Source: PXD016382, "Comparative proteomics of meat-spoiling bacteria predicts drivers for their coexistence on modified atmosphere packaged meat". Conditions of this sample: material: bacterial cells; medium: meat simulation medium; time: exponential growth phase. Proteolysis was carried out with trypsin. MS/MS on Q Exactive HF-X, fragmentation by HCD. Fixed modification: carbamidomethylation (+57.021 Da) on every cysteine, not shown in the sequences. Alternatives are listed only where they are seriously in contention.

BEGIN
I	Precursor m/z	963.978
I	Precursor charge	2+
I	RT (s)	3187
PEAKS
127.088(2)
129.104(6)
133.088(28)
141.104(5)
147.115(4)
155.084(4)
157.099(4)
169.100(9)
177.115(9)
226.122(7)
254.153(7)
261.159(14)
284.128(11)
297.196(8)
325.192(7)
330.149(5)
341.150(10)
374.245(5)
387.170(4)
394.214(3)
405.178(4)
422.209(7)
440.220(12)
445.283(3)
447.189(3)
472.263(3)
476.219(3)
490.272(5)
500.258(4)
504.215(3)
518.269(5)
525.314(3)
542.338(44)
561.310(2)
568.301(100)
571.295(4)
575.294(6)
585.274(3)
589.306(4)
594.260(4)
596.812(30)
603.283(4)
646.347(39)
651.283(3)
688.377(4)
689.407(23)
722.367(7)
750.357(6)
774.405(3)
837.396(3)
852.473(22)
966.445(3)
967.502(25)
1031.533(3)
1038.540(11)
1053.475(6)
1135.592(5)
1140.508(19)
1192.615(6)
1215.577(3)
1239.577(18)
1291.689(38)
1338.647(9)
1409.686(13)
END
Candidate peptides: {"EFAGIAVVSSEDFGNQTR": 0.99}
Modified residues: none | Explained intensity: 19% | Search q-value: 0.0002 | Organism: Carnobacterium divergens | Order not fixed by the main ion series: E1-G4, N15-R18
Peak annotations: 330.15 (b3-H2O) | 387.17 (b4-H2O) | 405.18 (b4) | 490.27 (a5) | 500.26 (b5-H2O) | 518.27 (b5) | 561.31 (a6) | 571.30 (b6-H2O) | 575.29 (y5) | 589.31 (b6) | 688.38 (b7) | 722.37 (y6) | 837.40 (y7) | 966.45 (y8) | 1053.48 (y9) | 1140.51 (y10) | 1239.58 (y11) | 1338.65 (y12) | 1409.69 (b14)